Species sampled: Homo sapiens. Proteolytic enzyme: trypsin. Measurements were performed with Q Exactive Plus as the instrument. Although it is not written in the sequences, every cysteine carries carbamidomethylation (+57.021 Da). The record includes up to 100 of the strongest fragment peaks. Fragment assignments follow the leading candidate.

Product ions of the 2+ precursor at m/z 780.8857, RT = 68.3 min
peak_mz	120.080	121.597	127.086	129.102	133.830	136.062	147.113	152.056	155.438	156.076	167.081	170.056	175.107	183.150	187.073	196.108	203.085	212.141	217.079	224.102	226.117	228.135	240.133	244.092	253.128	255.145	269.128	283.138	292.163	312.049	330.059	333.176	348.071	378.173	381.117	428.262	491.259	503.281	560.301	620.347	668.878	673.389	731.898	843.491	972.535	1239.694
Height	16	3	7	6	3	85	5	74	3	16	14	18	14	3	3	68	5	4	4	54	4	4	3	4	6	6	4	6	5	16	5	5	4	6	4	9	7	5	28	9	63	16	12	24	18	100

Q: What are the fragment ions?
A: 147.113 y1 | 333.176 y3 | 503.281 y5 | 560.301 y6 | 673.389 y7 | 843.491 y9 | 972.535 y10 | 1239.694 y13 | 620.347 y13²⁺ | 668.878 y14²⁺ | 129.102 y1-H2O | 224.102 b3-H3PO4 | 378.173 b5-H3PO4 | 491.259 b6-H3PO4 | 731.898 p-H3PO4²⁺ | 187.073 internal-EG | 228.135 internal-LGG

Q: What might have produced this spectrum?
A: GS[Phospho]PPGLEGLLGGIGEK
Probability correct: 99%
Competing matches: none in contention

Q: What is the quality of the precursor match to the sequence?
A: By calculation the m/z is 780.8871, which means an error of -1.8 ppm.

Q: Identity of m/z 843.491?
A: Peak at m/z 843.491, assigned y9: the last 9 residues (GLLGGIGEK), charge 1+.

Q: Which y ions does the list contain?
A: y1, y3, y5, y6, y7, y9, y10, y13 and y14.

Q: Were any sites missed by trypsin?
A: No.